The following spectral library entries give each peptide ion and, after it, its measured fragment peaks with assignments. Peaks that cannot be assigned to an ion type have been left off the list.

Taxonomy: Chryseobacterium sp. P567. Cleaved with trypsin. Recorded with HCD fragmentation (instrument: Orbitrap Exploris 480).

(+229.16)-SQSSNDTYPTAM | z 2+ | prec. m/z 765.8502
    136.076 | 1000 = immonium Y
    145.097 | 86 = internal TA-CO
    150.058 | 369 = y1
    155.082 | 76 = internal TA-H2O
    171.113 | 603 = internal PT-CO
    173.092 | 241 = internal TA
    181.097 | 694 = internal PT-H2O
    199.108 | 688 = internal PT
    221.095 | 243 = y2
    230.170 | 199 = whole tag
    252.134 | 465 = internal PTA-H2O
    270.145 | 248 = internal PTA
    317.202 | 128 = b1
    322.143 | 132 = y3
    401.185 | 50 = y4-H2O
    417.266 | 42 = a2
    419.196 | 602 = y4
    445.261 | 247 = b2
    504.299 | 51 = a3
    514.284 | 37 = b3-H2O
    532.293 | 207 = b3
    591.330 | 39 = a4
    601.314 | 44 = b4-H2O
    619.325 | 181 = b4
    733.367 | 162 = b5
    830.386 | 39 = b6-H2O
    848.394 | 918 = b6
    921.447 | 166 = a7
    931.430 | 407 = b7-H2O
    949.442 | 805 = b7
    950.444 | 828 = b7 isotope
    1084.509 | 305 = a8
    1094.492 | 87 = b8-H2O
    1112.505 | 320 = b8
Assignment confidence: almost certain, 99%

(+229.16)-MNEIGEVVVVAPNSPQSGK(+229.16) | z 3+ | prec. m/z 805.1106
    187.071 | 155 = internal GE
    199.144 | 106 = internal VV
    212.103 | 170 = internal PN
    230.170 | 796 = whole tag
    299.135 | 180 = internal PNS
    361.209 | 97 = b1
    373.224 | 140 = y5++
    376.276 | 592 = y1
    433.297 | 214 = y2
    520.329 | 317 = y3
    557.805 | 88 = y9++
    604.295 | 172 = b3
    717.380 | 255 = b4
    745.440 | 660 = y5
    774.400 | 166 = b5
    832.471 | 191 = y6
    903.443 | 1000 = b6
    946.514 | 94 = y7
    1002.511 | 796 = b7
    1043.566 | 905 = y8
    1101.580 | 492 = b8
    1114.604 | 199 = y9
    1200.651 | 259 = b9
    1299.718 | 108 = b10
Assignment confidence: almost certain, 99%

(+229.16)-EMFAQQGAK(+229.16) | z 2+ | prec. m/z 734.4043
    230.170 | 1000 = whole tag
    331.217 | 251 = a1
    359.213 | 716 = b1
    376.275 | 448 = y1
    447.312 | 162 = y2
    462.258 | 165 = a2
    490.253 | 575 = b2
    504.334 | 606 = y3
    609.326 | 203 = a3
    614.380 | 31 = y4-H2O
    615.366 | 136 = y4-NH3
    632.392 | 388 = y4
    637.321 | 573 = b3
    680.365 | 84 = a4
    708.358 | 469 = b4
    725.397 | 223 = p-H2O++
    725.891 | 378 = p-NH3++
    743.423 | 174 = y5-NH3
    760.450 | 325 = y5
    808.421 | 131 = a5
    814.461 | 27 = y6-NH3
    831.487 | 446 = y6
    836.415 | 411 = b5
    936.481 | 80 = a6
    964.473 | 272 = b6
    978.555 | 336 = y7
    1021.496 | 188 = b7
    1064.536 | 56 = a8
    1092.536 | 219 = b8
    1109.595 | 348 = y8
Assignment confidence: almost certain, 99%